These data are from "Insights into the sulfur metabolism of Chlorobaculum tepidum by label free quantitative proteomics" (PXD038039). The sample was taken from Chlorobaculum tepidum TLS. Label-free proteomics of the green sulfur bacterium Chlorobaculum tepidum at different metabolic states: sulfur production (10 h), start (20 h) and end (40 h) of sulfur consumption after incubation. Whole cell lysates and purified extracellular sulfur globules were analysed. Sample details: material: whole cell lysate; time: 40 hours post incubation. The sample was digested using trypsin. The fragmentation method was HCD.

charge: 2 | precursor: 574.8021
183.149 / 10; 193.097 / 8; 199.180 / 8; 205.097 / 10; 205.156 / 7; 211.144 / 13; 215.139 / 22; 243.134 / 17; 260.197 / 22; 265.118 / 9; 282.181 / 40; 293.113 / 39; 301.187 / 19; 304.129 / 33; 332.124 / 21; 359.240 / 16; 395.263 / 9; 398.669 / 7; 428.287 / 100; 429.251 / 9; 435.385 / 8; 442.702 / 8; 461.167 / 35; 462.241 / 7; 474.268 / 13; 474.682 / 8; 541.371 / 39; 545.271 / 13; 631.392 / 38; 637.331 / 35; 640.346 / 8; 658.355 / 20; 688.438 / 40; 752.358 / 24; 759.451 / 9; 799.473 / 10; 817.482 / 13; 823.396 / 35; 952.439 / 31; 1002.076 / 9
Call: [-17.0265]-QGYEFLPAIK [99%]
PTMs: cyclisation to pyroglutamate on the N-terminus | Calculated mass: 1147.5914 Da | Precursor mass error: -1.5 ppm | Backbone bonds with an ion: 5 of 9 | Protein: Type I restriction enzyme endonuclease subunit (hsdR, Q8KBB1)
Fragment assignments: 260.197: y2, 282.181: int. LPA, 304.129: a3, 332.124: b3, 395.263: int. LPAI, 428.287: y4, 429.251: int. FLPA, 461.167: b4, 541.371: y5, 688.438: y6, 799.473: y7-H2O, 817.482: y7